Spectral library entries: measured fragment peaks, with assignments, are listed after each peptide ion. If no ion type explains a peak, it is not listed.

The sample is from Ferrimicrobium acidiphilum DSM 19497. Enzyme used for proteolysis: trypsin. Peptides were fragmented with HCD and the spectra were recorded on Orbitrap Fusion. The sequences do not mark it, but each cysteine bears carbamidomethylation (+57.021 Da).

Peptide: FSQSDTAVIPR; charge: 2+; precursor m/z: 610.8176
120.08 24 immonium F
175.12 4 y1
207.11 14 a2
216.10 11 int(SQ)
235.11 11 b2
272.17 47 y2
345.15 11 b3-H2O
363.17 5 b3
385.26 32 y3
450.20 5 b4
484.33 22 y4
484.76 36 y9-H2O 2+
493.77 6 y9 2+
528.28 3 y10-H2O 2+
528.77 6 y10-NH3 2+
547.22 4 b5-H2O
555.36 24 y5
565.23 6 b5
601.82 26 precursor-H2O 2+
602.31 10 precursor-NH3 2+
656.41 36 y6
771.44 37 y7
840.46 7 y8-H2O
858.47 100 y8
969.50 10 y9-NH3
986.53 30 y9
1055.55 4 y10-H2O
1056.55 4 y10-H2O M+1
1073.56 17 y10
Probability: 0.99

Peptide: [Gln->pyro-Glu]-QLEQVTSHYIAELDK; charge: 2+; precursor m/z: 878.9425
147.11 13 y1
243.13 12 int(LE)
262.14 24 y2
314.17 9 int(IAE)
354.17 10 b3
371.19 10 int(LEQ)
375.22 24 y3
482.22 38 b4
504.27 13 y4
575.30 27 y5
581.30 22 b5
588.80 8 y10 2+
638.34 9 y11 2+
682.34 12 b6
688.39 14 y6
693.85 11 y12-NH3 2+
702.36 16 y12 2+
766.88 9 y13 2+
851.45 21 y7
869.94 27 precursor-H2O 2+
870.43 40 precursor-NH3 2+
906.43 12 b8
988.51 25 y8
1069.49 24 b9
1075.54 60 y9
1176.58 100 y10
1182.58 31 b10
1253.62 17 b11
1275.65 23 y11
1382.66 22 b12
1495.73 19 b13
1610.78 29 b14
Probability: 0.99

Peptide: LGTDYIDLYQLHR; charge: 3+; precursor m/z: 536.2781
136.08 41 immonium Y
143.12 8 a2
171.11 19 b2
175.12 18 y1
217.08 5 int(TD)
249.16 9 int(YI-CO)
256.09 7 int(GTD-H2O)
272.16 4 b3
274.10 8 int(GTD)
277.16 5 int(YI)
312.18 21 y2
358.70 7 y5 2+
380.15 11 int(TDY)
387.19 4 b4
392.18 8 int(DYI)
415.24 8 y6 2+
425.26 28 y3
437.17 8 int(GTDY)
472.75 12 y7 2+
522.26 7 a5
529.29 17 y8 2+
530.28 27 precursor-H2O 3+
532.24 8 b5-H2O
550.25 8 b5
553.32 45 y4
610.83 34 y9 2+
668.34 24 y10 2+
699.36 5 y5-NH3
716.39 57 y5
718.86 24 y11 2+
738.37 35 y12-H2O 2+
747.38 62 y12 2+
747.88 68 y12 2+ M+1
760.35 17 b7-H2O
778.36 11 b7
829.47 30 y6
873.44 13 b8-H2O
927.47 5 y7-NH3
944.50 100 y7
1057.58 32 y8
1220.65 8 y9
1335.67 6 y10
Probability: 0.99

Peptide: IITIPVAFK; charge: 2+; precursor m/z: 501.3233
199.18 63 a2
227.18 18 b2
268.17 4 int(PVA)
281.17 5 y5 2+
310.21 9 b3-H2O
328.22 7 b3
365.22 11 y3
415.24 6 int(PVAF)
561.34 57 y5
674.42 9 y6
775.47 100 y7
888.56 11 y8
Probability: 0.99

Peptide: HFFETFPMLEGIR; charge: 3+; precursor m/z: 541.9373
175.12 5 y1
201.11 10 int(PM-CO)
229.10 11 int(PM)
257.14 5 a2
285.13 18 b2
294.18 2 y5 2+
322.64 3 b5-H2O 2+
342.19 3 int(PML)
345.22 15 y3
408.23 67 y7 2+
414.19 5 b3-H2O
432.20 7 b3
453.71 3 b7 2+
474.27 24 y4
481.76 4 y8 2+
561.25 10 b4
587.35 65 y5
634.30 5 a5
644.28 42 b5-H2O
662.29 41 b5
718.39 52 y6
781.37 11 a6
791.35 27 b6-H2O
798.42 3 y7-NH3
809.36 44 b6
815.45 100 y7
962.51 2 y8
1037.46 7 b8
Probability: 0.99

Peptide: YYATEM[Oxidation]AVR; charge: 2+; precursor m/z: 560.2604
136.08 52 immonium Y
299.14 72 a2
327.13 22 b2
469.73 5 y8-H2O 2+
492.27 6 y4
551.25 6 precursor-H2O 2+
621.30 7 y5
658.35 12 y6-CH4SO
722.36 34 y6
729.39 34 y7-CH4SO
793.39 100 y7
956.45 15 y8
Probability: 0.99